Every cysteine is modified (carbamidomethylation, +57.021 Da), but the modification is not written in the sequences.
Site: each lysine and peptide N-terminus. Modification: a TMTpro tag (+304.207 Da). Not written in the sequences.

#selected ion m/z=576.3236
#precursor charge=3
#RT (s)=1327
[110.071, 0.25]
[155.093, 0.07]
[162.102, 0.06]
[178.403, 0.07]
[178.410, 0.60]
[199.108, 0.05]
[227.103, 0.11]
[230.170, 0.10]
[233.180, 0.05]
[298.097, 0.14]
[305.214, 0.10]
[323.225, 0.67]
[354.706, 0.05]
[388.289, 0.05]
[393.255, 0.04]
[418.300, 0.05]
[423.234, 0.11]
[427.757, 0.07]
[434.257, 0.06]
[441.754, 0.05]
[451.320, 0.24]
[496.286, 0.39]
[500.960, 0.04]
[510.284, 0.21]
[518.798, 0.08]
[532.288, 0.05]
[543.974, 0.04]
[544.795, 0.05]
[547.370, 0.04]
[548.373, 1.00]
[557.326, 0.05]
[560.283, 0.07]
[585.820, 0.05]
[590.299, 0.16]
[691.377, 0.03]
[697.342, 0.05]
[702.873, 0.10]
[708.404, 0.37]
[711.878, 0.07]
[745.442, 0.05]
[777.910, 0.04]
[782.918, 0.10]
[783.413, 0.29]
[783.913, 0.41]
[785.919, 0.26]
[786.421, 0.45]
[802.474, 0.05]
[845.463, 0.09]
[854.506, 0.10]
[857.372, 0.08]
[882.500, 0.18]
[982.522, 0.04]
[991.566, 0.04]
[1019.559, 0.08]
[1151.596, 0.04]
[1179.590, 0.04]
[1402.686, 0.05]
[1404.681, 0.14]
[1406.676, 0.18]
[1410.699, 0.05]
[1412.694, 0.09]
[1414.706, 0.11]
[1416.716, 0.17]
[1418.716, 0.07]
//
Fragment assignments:
mz,ion
451.32,y1 +K
548.37,y2 +P
708.40,y3 +C
354.71,y3 2+
845.46,y4 +H
423.23,y4 2+
982.52,y5 +H
745.44,b4
882.50,b5 +H
441.75,b5 2+
1019.56,b6 +H
510.28,b6 2+
1179.59,b7 +C
590.30,b7 2+
691.38,y3-NH3
854.51,a5
991.57,a6
1151.60,a7
110.07,H immonium
305.21,cleaved tag
Proposed sequence: PEITHHCPK, 0.98
Modified residues: only the fixed ones
Elemental formula: C64[13C]14H125N17[15N]4O20S
Share of listed intensity explained: 36%
Backbone bonds with an ion: 5 of 8
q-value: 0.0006
Protein: Cell division control protein 42 homolog (CDC42, P60953)
Location: 99-107
Organism: Homo sapiens
Observed mass: 1725.949 Da
Specificity: one end was not made by the enzyme

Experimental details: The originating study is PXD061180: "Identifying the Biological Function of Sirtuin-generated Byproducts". Organism of origin: Homo sapiens. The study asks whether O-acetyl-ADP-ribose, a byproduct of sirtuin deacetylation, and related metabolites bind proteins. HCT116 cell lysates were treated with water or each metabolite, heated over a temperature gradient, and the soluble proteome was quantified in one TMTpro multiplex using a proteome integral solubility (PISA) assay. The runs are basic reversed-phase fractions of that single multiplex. The sample: strain: HCT116; material: cell lysate; extract: soluble fraction after 48-58 °C heat gradient; multiplexed treatments: water control, O-acetyl-ADP-ribose, ADP-ribose, nicotinamide, NAD, AMP (1 mM each). Proteolysis: trypsin. For these measurements the instrument was Orbitrap Fusion Lumos and fragmentation was done by HCD.